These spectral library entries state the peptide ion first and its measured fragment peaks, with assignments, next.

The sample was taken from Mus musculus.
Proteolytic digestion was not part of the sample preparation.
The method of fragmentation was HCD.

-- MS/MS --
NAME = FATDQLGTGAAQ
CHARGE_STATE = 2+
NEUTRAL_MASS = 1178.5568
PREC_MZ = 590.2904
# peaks
101.072[8] Q immonium;102.056[3];120.081[19] F immonium;
129.066[3] y1-H2O;129.103[14];130.050[59] y1-NH3;
136.076[4];147.077[100] y1;157.134[5];
169.086[5];173.093[3] int AT;175.087[27];
184.061[4];185.129[5];191.118[11] a2;
200.103[5] y2-H2O;201.088[16] y2-NH3;217.083[3] int TD;
218.114[52] y2;219.113[10] b2;230.114[4] int TGA;
237.160[3];244.094[5] int DQ;255.123[5];
287.136[4] int GTGA;289.151[3] y3;297.193[5];
320.161[3] b3;332.125[7];340.163[6];
345.142[5] int TDQ;346.173[6] y4;357.178[3] int DQL;
358.173[6];373.188[4];403.163[4];
408.699[3];421.173[4];435.190[3] b4;
437.210[8];447.221[3] y5;468.918[5];
469.252[2];486.232[3] y6-H2O;490.251[4];
493.266[3];504.243[7] y6;511.253[2];
545.237[4] b5-H2O;563.247[5] b5;624.348[3];
631.309[3];658.322[5] b6-H2O;676.331[6] b6;
691.361[2];797.381[2];827.403[3];
873.412[5] b9-H2O;876.940[4];891.422[5] b9;
926.438[3];944.450[6] b10-H2O;962.461[4] b10;
1015.487[3] b11-H2O
Match confidence: high

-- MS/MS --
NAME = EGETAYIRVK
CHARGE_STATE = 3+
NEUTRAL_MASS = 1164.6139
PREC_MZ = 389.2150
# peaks
102.056[64] a1;109.066[27];110.072[14];
111.045[21];111.081[55];113.060[20];
115.076[19];116.071[23];120.081[23];
123.081[33];125.060[14];125.097[29];
129.092[22];129.103[67] y1-H2O;130.050[26];
130.087[13] y1-NH3;136.076[100] Y immonium;139.076[26];
141.066[50];141.091[14];145.098[41];
147.113[20] y1;151.076[15];153.091[37];
155.071[13];155.104[32];155.107[23];
159.077[19] a2;165.092[13];167.071[13];
169.061[69] b2-H2O;169.086[87];171.102[49];
173.093[25];181.086[21];183.102[16];
185.081[30];185.093[26];187.072[22] b2;
187.097[29];195.113[14];199.097[20];
207.113[35];213.088[22];223.064[33];
249.113[19];258.188[19] y4^2;259.076[14];
270.109[16];298.104[16] b3-H2O;299.063[15];
339.720[98] y5^2;353.124[20];355.140[16];
363.131[16];375.238[73] y6^2;381.142[19];
402.284[27] y3;425.762[51] y7^2;481.278[39] y8-H2O^2;
515.368[81] y4;535.326[14];678.432[81] y5;
749.469[23] y6
Match confidence: high

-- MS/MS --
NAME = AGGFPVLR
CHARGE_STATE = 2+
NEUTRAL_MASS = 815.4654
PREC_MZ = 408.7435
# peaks
101.060[4];101.072[8] a2;102.056[4];
109.065[10];111.045[4];111.081[5];
113.060[5];115.076[8];116.071[4];
120.081[77] F immonium;121.102[4];123.081[10];
123.117[4];125.060[3];129.066[15] b2;
129.103[5];132.102[3];136.076[5];
137.096[5];139.076[4];141.066[4];
146.064[4];147.081[3];151.076[5];
153.091[4];155.107[4];165.091[7];
166.087[29];167.071[4];169.086[20];
169.134[5] int PV-CO;171.102[4];175.119[13] y1;
177.103[19];183.102[5];186.088[19] b3;
191.107[4];193.087[10];197.129[19] int PV;
201.113[6];201.124[4];202.108[3];
211.097[21];215.140[33];225.124[5];
229.108[6];231.113[4];234.124[5];
242.666[26] y4^2;243.135[8];249.160[4];
267.123[37];271.177[4] y2-NH3;288.204[4] y2;
305.161[23];387.272[6] y3;390.132[3];
400.231[7] p-NH3^2;467.299[5] y4-NH3;484.326[100] y4;
631.394[3] y5;642.358[4] b7;688.416[16] y6;
745.437[14] y7
Match confidence: high